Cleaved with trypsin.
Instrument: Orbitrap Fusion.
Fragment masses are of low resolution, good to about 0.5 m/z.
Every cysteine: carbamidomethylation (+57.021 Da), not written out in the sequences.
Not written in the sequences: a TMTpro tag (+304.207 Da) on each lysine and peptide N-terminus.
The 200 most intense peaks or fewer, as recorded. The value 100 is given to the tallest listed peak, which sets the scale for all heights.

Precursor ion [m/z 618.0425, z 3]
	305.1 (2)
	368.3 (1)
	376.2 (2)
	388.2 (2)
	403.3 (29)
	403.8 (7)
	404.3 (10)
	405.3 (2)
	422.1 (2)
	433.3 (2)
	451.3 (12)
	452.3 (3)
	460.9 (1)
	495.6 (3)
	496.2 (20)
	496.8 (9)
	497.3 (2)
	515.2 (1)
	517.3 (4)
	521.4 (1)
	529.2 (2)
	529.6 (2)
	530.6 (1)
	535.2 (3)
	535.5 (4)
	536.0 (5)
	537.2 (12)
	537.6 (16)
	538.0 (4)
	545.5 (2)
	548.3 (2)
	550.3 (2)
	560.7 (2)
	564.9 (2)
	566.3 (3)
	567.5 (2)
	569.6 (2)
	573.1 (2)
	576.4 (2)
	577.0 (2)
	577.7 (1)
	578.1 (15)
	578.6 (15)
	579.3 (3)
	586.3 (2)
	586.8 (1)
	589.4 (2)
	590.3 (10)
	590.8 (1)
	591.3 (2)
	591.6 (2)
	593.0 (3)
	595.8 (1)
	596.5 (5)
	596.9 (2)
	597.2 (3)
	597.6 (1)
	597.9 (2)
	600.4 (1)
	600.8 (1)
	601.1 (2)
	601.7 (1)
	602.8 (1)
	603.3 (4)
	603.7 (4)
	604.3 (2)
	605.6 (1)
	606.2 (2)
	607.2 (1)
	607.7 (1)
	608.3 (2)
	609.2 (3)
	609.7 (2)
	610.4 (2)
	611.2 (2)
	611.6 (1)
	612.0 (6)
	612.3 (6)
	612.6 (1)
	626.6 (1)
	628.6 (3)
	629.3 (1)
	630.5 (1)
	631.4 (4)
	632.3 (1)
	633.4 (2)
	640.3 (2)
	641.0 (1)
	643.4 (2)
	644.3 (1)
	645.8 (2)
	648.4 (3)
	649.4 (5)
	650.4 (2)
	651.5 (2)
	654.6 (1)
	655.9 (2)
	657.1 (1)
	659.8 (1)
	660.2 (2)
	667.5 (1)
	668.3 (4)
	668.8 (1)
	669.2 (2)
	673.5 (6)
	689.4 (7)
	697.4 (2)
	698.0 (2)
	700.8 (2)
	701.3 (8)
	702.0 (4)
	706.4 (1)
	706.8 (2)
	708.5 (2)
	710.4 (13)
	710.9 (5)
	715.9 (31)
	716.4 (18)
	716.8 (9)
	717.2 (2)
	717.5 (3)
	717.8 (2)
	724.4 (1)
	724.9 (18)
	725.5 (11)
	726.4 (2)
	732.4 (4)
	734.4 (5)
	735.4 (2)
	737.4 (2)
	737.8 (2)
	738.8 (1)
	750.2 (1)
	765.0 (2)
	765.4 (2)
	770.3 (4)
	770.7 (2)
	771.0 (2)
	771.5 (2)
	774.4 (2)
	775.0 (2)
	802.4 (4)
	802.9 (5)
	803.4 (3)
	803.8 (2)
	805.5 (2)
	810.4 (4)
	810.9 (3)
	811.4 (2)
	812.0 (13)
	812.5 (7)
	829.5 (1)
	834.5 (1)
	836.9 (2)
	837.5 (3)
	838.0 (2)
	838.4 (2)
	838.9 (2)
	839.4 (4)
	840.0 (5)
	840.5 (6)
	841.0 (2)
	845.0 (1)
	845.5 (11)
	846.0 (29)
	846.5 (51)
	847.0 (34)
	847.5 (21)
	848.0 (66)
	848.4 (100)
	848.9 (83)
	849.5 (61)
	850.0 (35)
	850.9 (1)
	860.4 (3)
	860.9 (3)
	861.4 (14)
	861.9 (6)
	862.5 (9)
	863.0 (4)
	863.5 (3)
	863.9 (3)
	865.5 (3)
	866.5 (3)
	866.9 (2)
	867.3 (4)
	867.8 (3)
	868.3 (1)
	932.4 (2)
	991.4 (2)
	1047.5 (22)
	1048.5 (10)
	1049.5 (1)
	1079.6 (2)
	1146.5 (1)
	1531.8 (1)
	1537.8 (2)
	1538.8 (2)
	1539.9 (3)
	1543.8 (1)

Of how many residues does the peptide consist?
Number of residues: 11.

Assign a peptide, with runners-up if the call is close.
- VLNTEADVVRK - almost certain

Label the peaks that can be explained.
mz,ion
403.3,y4(2+)
451.3,y1
452.3,y1 13C
496.2,y6(2+)
517.3,b2
590.3,y2-17
631.4,b3
632.3,b3 13C
715.9,y10-18(2+)
724.9,y10(2+)
732.4,b4
805.5,y4
861.4,b5
932.4,b6
1047.5,b7
1048.5,b7 13C

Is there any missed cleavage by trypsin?
Yes, 1: after R10.

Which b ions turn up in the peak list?
b2, b3, b4, b5, b6 and b7.